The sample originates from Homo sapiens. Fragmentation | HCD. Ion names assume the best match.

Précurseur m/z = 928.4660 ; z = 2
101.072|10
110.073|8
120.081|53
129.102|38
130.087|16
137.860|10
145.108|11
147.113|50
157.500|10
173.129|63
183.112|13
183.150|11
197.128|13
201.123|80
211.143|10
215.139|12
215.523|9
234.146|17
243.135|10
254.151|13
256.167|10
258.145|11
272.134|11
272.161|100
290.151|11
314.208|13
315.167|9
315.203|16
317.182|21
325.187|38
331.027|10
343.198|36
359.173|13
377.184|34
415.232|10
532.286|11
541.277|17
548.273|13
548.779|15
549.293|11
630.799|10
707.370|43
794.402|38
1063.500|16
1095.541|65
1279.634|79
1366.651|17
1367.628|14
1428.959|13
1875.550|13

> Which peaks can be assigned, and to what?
[(147.113, "y1 +K"), (234.146, "y2 +S"), (707.370, "y6"), (794.402, "y7 +S"), (1095.541, "y10 +PGF"), (548.273, "y10^2+"), (1279.634, "y12 +PS"), (1366.651, "y13 +S"), (201.123, "b2 +SI"), (272.161, "b3 +A"), (343.198, "b4 +A"), (129.102, "y1-18"), (130.087, "y1-17"), (315.203, "y3-18"), (183.112, "b2-18"), (254.151, "b3-18"), (325.187, "b4-18"), (173.129, "a2"), (256.167, "int(IAA)"), (290.151, "int(AAF)"), (377.184, "int(YNV)"), (120.081, "immonium F"), (548.779, "y10^2+ 13C")]

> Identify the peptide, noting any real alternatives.
SIAAFSPSPGFSPYNVSK (firm)

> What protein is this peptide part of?
Dehydrogenase/reductase SDR family member 4-like 2 (DHRS4L2, Q6PKH6), residues 169 to 186 (not unique: other genes encoding it, 1).

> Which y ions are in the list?
y1, y2, y6, y7, y10, y12 and y13.

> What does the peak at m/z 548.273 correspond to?
m/z 548.273, ion y10^2+, the last 10 residues (PGFSPYNVSK), charge 2+.